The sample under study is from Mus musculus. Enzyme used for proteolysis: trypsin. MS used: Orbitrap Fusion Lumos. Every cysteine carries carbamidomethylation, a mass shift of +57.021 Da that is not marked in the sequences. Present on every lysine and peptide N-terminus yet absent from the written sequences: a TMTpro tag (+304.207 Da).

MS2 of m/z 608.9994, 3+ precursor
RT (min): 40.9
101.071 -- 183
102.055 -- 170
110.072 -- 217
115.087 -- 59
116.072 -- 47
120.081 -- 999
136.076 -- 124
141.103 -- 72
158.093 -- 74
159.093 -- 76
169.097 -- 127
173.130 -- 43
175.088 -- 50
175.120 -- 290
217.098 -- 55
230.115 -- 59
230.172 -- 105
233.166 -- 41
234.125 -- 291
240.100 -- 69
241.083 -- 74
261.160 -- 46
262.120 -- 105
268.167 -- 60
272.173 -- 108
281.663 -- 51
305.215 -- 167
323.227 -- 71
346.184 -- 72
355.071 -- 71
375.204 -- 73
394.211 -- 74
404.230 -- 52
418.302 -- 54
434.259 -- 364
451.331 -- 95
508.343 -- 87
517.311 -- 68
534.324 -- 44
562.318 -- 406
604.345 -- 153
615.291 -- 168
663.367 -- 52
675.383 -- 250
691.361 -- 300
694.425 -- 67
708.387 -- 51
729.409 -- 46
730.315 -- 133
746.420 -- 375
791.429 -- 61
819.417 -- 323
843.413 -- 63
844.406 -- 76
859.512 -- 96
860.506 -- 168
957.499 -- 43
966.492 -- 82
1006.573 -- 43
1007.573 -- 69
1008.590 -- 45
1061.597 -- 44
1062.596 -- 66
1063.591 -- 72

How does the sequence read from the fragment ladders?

The precursor has m/z 608.9994 and charge 3+, which gives a neutral mass of 1823.976 Da.

y ions in order from the C-terminus, measured from water plus a proton (19.018):
y1 175.120: +156.102 = R
y3 404.230: +229.110 = maybe Q + T; order not shown
y4 517.311: +113.081 = L/I
y5 604.345: +87.034 = S
y6 675.383: +71.038 = A
y7 746.420: +71.037 = A
y8 859.512: +113.092 = L/I
y9 1006.573: +147.061 = F
Final y -> MH+: 818.41 = a gap, left open

Take a proton (1.007) as the start and read the b series from the N-terminus:
b1 434.259: +433.252 = E with the terminal +304.21
b2 562.318: +128.059 = Q
b3 691.361: +129.043 = E
b4 819.417: +128.056 = Q
b5 966.492: +147.075 = F

From these steps alone: EQEQFLAASL[gap 229.110]R. Leu and Ile weigh the same, so both are written L.

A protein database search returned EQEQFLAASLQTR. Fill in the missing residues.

Gap 229.110 -> QT (229.106)
The whole peptide comes to 1823.970 Da, against 1823.976 measured.

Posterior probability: 99%
Annotation: 101.071 Q immonium, 102.055 E immonium, 120.081 F immonium, 158.093 y1-17, 175.120 y1, 230.115 int(QT), 233.166 int(FL-28), 261.160 int(FL), 305.215 tag ion, 404.230 y3, 434.259 b1, 517.311 y4, 534.324 a2, 562.318 b2, 604.345 y5, 663.367 a3, 675.383 y6, 691.361 b3, 746.420 y7, 791.429 a4, 819.417 b4, 859.512 y8, 966.492 b5, 1006.573 y9